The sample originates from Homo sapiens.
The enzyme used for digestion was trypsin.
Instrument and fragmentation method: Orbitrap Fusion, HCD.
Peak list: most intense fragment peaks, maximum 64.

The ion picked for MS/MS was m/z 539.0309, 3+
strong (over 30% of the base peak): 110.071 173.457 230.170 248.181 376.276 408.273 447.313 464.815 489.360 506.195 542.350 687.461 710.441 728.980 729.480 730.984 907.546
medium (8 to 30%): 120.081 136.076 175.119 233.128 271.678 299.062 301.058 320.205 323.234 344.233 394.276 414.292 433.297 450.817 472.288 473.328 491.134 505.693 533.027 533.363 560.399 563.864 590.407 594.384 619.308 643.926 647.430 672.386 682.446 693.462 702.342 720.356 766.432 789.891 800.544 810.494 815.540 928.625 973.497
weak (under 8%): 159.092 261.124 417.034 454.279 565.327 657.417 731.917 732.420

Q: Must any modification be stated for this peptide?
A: Yes. Modification entry: a TMT 6/10/11-plex tag on the N-terminus, a TMT 6/10/11-plex tag on K2 and a TMT 6/10/11-plex tag on K8.

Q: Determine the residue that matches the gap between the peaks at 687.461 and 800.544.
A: gap=113.083; residue=leucine or isoleucine (L/I); residue mass=113.084

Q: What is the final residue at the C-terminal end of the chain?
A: Lysine [K].

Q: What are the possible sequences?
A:
1. (+229.16)-VK(+229.16)ELPTLK(+229.16) | secure

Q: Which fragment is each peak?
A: 687.461 is y4; 376.276 is y1; 464.815 is b4++; 408.273 is b3++; 230.170 is tag ion; 489.360 is y2; 590.407 is y3; 563.864 is b6++; 533.363 is prec-H2O+++ M+1; 643.926 is y7++; 800.544 is y5; 533.027 is prec-H2O+++; 928.625 is b4; 815.540 is b3; 344.233 is y4++
Probably mixed in: (+229.16)-LAQPAPYSAIK(+229.16), charge 3, m/z 539.66; its peaks: 414.292 is b2; 542.350 is b3; 560.399 is y3; 647.430 is y4; 710.441 is b5; 810.494 is y5; 907.546 is y6